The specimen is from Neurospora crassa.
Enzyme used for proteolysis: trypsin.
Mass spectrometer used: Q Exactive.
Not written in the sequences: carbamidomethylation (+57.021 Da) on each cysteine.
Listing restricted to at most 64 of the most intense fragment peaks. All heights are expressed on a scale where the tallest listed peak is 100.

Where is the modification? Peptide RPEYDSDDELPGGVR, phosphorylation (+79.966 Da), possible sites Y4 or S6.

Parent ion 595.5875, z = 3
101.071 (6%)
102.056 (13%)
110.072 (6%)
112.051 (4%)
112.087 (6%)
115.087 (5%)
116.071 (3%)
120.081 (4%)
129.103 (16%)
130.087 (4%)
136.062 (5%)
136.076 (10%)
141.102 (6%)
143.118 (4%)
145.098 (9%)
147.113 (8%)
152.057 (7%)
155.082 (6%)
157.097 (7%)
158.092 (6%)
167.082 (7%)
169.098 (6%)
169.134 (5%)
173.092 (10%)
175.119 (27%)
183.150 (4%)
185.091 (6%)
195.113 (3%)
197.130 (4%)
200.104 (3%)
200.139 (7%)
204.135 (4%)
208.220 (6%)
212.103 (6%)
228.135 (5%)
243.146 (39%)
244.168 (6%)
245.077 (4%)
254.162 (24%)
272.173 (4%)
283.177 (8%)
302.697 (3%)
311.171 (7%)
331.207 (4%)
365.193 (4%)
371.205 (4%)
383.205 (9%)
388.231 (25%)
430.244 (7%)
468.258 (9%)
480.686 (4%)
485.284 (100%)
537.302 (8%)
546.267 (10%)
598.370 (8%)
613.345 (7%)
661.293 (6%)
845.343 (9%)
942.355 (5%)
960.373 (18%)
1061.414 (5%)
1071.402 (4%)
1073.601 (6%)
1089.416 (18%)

Agreement with b4 at 546.267 and b5 at 661.293 is found for S6 but not for Y4. The modified residue is S6: RPEYDS[Phospho]DDELPGGVR.

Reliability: 99%
Assigned peaks:
  175.119 y1
  331.207 y3
  388.231 y4
  485.284 y5
  243.146 y5 2+
  598.370 y6
  254.162 b2
  383.205 b3
  546.267 b4
  661.293 b5
  158.092 y1-NH3
  371.205 y4-NH3
  468.258 y5-NH3
  365.193 b3-H2O
  845.343 b7-H3PO4
  960.373 b8-H3PO4
  480.686 b8-H3PO4 2+
  1089.416 b9-H3PO4
  129.103 internal-GV-CO
  155.082 internal-PG
  157.097 internal-GV
  212.103 internal-PGG
  245.077 internal-DE
  311.171 internal-PGGV
  102.056 immonium E
  112.087 immonium R-NH3
  136.076 immonium Y